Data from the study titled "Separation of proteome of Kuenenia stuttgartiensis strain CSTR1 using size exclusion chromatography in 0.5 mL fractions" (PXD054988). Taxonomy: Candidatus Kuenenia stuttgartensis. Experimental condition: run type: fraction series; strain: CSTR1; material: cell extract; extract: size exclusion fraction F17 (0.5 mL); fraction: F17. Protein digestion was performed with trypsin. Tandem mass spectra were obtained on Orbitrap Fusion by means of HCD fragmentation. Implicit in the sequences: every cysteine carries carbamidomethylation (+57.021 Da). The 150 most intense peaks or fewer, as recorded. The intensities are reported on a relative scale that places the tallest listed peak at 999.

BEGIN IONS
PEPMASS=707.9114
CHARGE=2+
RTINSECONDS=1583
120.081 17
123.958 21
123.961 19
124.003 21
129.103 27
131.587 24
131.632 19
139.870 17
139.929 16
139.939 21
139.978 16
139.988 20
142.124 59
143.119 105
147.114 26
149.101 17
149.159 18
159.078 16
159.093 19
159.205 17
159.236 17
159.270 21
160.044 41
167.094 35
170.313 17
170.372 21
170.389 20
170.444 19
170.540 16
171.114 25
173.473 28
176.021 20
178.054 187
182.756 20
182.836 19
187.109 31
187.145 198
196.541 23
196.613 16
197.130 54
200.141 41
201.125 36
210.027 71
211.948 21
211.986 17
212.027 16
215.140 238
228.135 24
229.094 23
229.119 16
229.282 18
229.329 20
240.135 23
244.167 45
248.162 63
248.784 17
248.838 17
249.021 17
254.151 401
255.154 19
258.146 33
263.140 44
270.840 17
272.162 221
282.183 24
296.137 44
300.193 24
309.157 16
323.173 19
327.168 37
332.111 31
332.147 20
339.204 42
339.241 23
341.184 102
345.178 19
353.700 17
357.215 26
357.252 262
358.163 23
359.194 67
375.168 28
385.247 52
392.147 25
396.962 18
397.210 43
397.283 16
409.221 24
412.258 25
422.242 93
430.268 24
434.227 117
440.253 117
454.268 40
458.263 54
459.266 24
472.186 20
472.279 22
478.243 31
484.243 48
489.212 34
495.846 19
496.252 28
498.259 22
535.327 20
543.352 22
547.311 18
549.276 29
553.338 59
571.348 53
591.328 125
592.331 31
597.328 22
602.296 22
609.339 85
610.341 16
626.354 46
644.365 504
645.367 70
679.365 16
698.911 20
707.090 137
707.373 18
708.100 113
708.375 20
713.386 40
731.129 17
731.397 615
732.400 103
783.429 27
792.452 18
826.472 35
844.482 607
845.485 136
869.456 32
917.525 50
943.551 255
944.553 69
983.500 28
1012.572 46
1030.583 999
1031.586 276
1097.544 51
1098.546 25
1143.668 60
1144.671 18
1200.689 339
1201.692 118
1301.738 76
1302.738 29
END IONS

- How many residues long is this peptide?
  Peptide length = 14 residues.

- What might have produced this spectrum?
  ITGISVISPLGETK
Certainty: firm

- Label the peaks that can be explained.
    147.11 y1
  248.16 y2
  434.23 y4
  547.31 y5
  644.37 y6
  731.40 y7
  844.48 y8
  943.55 y9
  1030.58 y10
  1143.67 y11
  1200.69 y12
  1301.74 y13
  215.14 b2
  272.16 b3
  385.25 b4
  472.28 b5
  571.35 b6
  129.10 y1-H2O
  359.19 y3-H2O
  626.35 y6-H2O
  713.39 y7-H2O
  826.47 y8-H2O
  1012.57 y10-H2O
  197.13 b2-H2O
  254.15 b3-H2O
  454.27 b5-H2O
  553.34 b6-H2O
  187.15 a2
  244.17 a3
  357.25 a4
  543.35 a6
  698.91 precursor-H2O 2+
  143.12 int GI-CO
  159.08 int TG
  171.11 int GI
  187.11 int SV
  201.13 int IS
  240.14 int GIS-H2O
  258.15 int GIS
  282.18 int ISV-H2O
  300.19 int ISV
  357.22 int GISV
  397.21 int PLGE
  498.26 int PLGET
  255.15 b3-H2O M+1
  645.37 y6 M+1
  732.40 y7 M+1
  845.49 y8 M+1
  944.55 y9 M+1
  1031.59 y10 M+1
  1144.67 y11 M+1
  1201.69 y12 M+1
  1302.74 y13 M+1

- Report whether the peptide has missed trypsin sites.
  Zero missed sites.

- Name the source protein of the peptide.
  3-oxoacyl-(Acyl-carrier-protein) synthase, KASII (KsCSTR_20960, A0A6G7GPN6, Kuenenia stuttgartiensis), residues 8 to 21.

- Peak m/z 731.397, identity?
  The ion at m/z 731.397 is y7, corresponding to the last 7 residues (SPLGETK), charge 1+.

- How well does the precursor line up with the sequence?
  Calculated m/z: 707.9112; error: +0.2 ppm.